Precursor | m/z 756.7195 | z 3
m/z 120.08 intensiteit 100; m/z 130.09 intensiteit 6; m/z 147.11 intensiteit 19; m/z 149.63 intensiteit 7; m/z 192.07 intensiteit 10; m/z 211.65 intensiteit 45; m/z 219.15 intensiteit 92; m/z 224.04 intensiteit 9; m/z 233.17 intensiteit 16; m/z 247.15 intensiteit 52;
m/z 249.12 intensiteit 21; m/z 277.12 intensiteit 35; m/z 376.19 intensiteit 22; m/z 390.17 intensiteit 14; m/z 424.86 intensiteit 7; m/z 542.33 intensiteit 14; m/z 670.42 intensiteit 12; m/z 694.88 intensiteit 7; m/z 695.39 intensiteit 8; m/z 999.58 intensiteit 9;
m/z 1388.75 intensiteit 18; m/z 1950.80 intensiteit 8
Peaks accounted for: 147.11 is y(1), 542.33 is y(5), 670.42 is y(6), 999.58 is y(9), 1388.75 is y(12), 694.88 is y(12)^2, 247.15 is b(2), 376.19 is b(3), 130.09 is y(1)-NH3, 219.15 is a(2), 249.12 is int. FE-CO, 277.12 is int. FE, 390.17 is int. EPY, 120.08 is imm(F)
Proposed peptide: VFEFIDEPYELTDKPNAIK
How sure: good
Mods: none | Calculated mass: 2267.1362 Da | Error: +0.2 ppm | Explained intensity: 79% | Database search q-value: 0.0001 | Taxon: Bacillus subtilis | Measured neutral mass: 2267.137 Da

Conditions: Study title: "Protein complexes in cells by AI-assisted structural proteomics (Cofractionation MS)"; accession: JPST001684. Source species: Bacillus subtilis subsp. subtilis str. 168. Digestion of the proteins employed trypsin. Instrument for these spectra: Q Exactive.